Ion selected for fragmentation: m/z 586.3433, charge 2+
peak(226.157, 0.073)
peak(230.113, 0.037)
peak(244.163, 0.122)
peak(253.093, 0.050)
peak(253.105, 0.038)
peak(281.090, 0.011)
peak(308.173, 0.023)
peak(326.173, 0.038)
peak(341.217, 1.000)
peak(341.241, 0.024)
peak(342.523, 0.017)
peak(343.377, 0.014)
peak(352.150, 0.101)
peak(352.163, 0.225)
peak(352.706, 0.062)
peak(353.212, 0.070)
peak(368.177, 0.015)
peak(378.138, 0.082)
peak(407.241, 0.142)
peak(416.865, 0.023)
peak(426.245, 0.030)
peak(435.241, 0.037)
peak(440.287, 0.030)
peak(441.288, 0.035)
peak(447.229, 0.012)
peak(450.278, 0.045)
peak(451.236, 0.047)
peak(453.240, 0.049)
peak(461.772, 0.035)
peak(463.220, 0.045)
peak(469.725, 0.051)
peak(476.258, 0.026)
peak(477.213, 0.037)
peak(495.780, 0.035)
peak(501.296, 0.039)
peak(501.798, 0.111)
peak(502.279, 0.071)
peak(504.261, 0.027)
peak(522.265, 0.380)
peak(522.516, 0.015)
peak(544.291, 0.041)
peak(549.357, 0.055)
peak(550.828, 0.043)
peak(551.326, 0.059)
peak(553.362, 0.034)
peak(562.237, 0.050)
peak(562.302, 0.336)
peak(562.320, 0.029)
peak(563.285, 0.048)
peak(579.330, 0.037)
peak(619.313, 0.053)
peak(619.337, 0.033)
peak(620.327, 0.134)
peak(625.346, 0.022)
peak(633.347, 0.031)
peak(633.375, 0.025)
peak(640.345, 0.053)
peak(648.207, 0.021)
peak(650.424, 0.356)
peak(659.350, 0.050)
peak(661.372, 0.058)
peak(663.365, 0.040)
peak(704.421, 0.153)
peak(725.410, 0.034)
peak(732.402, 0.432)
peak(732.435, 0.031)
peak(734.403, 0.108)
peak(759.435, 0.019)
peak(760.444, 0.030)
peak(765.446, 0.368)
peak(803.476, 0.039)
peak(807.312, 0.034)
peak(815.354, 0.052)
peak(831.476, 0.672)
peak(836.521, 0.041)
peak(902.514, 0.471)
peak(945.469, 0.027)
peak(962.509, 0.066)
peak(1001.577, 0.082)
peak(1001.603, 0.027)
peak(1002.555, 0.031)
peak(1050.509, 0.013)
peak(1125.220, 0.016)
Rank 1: AVVHDPIVPPK (confidence 0.99)
Calculated mass: 1170.6761 Da
Matched intensity: 61%
Backbone bonds with an ion: 9 of 10
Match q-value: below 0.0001
Protein: Lipid A biosynthesis lauroyl acyltransferase (CCNA_02333, A0A0H3C8T4)
Residues: 248-258
Taxon: Caulobacter vibrioides
Neutral mass: 1170.672 Da
Annotation:
m/z 244.16: y(2)
m/z 253.09: internal HD
m/z 326.17: internal DPI
m/z 341.22: y(3)
m/z 352.16: internal VHD
m/z 407.24: b(4)
m/z 440.29: y(4)
m/z 501.30: y(9)++
m/z 504.26: b(5)-H2O
m/z 522.27: b(5)
m/z 550.83: y(10)++
m/z 551.33: y(10)++ 13C
m/z 553.36: y(5)
m/z 619.31: b(6)
m/z 650.42: y(6)
m/z 732.40: b(7)
m/z 765.45: y(7)
m/z 803.48: a(8)
m/z 831.48: b(8)
m/z 902.51: y(8)
m/z 1001.58: y(9)

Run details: The analysed material came from Caulobacter vibrioides NA1000. Proteins were digested with trypsin. Spectrometer: timsTOF Pro.